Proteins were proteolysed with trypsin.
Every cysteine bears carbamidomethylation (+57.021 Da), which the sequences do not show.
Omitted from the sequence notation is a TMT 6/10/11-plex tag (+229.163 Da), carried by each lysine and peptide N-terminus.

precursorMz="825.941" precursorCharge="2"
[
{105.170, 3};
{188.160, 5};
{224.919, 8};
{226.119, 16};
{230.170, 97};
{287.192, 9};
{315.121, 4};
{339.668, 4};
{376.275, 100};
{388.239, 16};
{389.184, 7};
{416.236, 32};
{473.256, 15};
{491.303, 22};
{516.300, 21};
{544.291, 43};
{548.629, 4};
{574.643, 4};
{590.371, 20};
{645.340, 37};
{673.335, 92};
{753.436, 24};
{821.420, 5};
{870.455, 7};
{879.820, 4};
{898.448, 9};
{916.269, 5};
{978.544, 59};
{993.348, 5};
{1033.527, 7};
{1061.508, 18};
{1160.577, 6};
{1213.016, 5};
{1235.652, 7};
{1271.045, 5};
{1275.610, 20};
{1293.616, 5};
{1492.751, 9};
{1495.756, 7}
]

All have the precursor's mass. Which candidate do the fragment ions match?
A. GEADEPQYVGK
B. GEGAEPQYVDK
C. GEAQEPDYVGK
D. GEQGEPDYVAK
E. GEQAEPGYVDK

B = GEGAEPQYVDK. b and y ions matched in the spectrum: 5 for A, 15 for B, 5 for C, 6 for D and 12 for E.

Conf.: very high
Interpreted peaks: 226.119 -> internal-PQ; 230.170 -> cleaved tag; 287.192 -> b1; 376.275 -> y1; 388.239 -> a2; 389.184 -> internal-PQY; 416.236 -> b2; 473.256 -> b3; 491.303 -> y2; 516.300 -> a4; 544.291 -> b4; 590.371 -> y3; 645.340 -> a5; 673.335 -> b5; 753.436 -> y4; 870.455 -> a7; 898.448 -> b7; 978.544 -> y6; 1061.508 -> b8; 1160.577 -> b9; 1235.652 -> y9; 1275.610 -> b10